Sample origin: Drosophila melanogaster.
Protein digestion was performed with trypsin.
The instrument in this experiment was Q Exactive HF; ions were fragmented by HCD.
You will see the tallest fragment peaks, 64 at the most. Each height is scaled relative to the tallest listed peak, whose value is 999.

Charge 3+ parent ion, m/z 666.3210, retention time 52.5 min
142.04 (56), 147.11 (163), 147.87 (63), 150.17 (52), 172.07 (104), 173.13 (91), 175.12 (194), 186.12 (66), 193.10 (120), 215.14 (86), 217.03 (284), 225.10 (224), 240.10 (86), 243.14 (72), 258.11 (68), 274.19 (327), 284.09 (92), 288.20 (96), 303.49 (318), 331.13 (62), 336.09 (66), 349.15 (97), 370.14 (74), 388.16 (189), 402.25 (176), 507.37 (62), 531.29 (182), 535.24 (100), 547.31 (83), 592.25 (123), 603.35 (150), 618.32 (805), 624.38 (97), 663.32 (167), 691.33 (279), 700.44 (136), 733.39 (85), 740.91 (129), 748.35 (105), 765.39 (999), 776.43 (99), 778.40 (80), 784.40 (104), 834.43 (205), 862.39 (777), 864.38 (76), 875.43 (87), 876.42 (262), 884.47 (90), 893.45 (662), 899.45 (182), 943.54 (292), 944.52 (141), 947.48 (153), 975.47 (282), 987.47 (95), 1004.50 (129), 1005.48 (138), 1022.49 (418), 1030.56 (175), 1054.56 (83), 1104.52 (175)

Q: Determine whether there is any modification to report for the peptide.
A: No, there is none to report.

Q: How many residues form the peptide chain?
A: 18 amino acid residues.

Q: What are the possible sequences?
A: SHYFGVGGGLEQFSENIR - 99%

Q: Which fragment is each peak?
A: 172.07 int(GGG), 175.12 y1, 215.14 int(LE-CO), 225.10 b2, 240.10 int(EQ-H2O), 243.14 int(LE), 258.11 int(EQ), 288.20 y2, 331.13 int(SEN), 388.16 b3, 402.25 y3, 531.29 y4, 535.24 b4, 592.25 b5, 618.32 y5, 691.33 b6, 748.35 b7, 765.39 y6, 862.39 b9, 876.42 y7-NH3, 893.45 y7, 947.48 a10, 975.47 b10, 1004.50 y8-H2O, 1005.48 y8-NH3, 1022.49 y8, 1104.52 b11

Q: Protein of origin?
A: Histidine protein methyltransferase 1 homolog (Dmel\CG17219, Q9VQK8), residues 263 to 280.

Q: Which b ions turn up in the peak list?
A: b2, b3, b4, b5, b6, b7, b9, b10 and b11.

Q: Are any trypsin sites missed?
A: Missed cleavages: none.

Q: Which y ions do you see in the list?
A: y1, y2, y3, y4, y5, y6, y7 and y8.